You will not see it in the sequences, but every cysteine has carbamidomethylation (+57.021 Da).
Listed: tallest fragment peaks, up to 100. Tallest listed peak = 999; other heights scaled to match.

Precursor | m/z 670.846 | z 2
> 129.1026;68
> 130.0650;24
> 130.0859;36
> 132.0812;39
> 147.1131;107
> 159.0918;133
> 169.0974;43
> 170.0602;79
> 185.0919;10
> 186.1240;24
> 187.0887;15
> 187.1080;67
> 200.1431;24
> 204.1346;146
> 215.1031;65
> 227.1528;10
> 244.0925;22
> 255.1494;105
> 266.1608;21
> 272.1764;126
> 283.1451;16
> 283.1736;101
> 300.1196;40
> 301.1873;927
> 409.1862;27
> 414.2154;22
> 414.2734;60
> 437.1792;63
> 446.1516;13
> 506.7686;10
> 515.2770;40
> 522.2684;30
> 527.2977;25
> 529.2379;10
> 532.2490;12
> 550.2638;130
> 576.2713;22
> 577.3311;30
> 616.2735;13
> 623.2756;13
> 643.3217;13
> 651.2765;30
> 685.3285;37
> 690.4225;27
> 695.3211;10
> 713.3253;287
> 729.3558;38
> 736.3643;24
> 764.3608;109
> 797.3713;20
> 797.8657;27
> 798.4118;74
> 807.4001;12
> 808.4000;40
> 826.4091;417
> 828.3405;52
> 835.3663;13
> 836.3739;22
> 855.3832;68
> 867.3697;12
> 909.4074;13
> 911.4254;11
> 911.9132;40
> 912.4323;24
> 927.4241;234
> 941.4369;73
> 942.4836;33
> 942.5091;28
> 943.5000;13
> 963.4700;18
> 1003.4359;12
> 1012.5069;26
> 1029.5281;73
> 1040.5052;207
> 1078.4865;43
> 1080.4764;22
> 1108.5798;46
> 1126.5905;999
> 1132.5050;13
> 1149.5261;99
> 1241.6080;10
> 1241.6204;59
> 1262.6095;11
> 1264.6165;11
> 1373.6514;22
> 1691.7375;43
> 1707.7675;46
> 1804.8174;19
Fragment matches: 147.1131 [y1]; 204.1346 [y2]; 301.1873 [y3]; 414.2734 [y4]; 577.3311 [y5]; 690.4225 [y6]; 942.5091 [y8]; 1029.5281 [y9]; 515.2770 [y9^2]; 1126.5905 [y10]; 1241.6204 [y11]; 215.1031 [b2]; 651.2765 [b6]; 764.3608 [b7]; 927.4241 [b8]; 1040.5052 [b9]; 129.1026 [y1-18]; 130.0859 [y1-17]; 186.1240 [y2-18]; 1012.5069 [y9-17]; 1108.5798 [y10-18]; 909.4074 [b8-18]; 187.1080 [a2]; 623.2756 [a6]; 736.3643 [a7]; 185.0919 [internal PS]; 300.1196 [internal DPS]; 414.2154 [internal HLY]; 437.1792 [internal PSDH]; 527.2977 [internal HLYI]; 529.2379 [internal DHLY]; 550.2638 [internal PSDHL]; 713.3253 [internal PSDHLY]
First choice: VDPSDHLYIPGK (very strong, 99%)
PTMs: none
Formula: C61H93N15O19
Explained intensity: 64%
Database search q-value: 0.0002
Source protein: Uncharacterized protein LOC113499528 isoform X1 (LOC113499528, A0A7E5W6H9)
Protein positions: 238-249
Observed mass: 1339.677 Da

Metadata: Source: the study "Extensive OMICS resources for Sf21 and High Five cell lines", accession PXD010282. Species in the dataset: Spodoptera frugiperda and Trichoplusia ni. The sample: strain: High Five; material: cells; extract: tryptic peptides, high pH reversed-phase prefractionated; method: MaxQuant Andromeda peak list, HCD FTMS. Enzyme used for proteolysis: trypsin. Charge deconvolution was applied to those fragments whose charge was readable.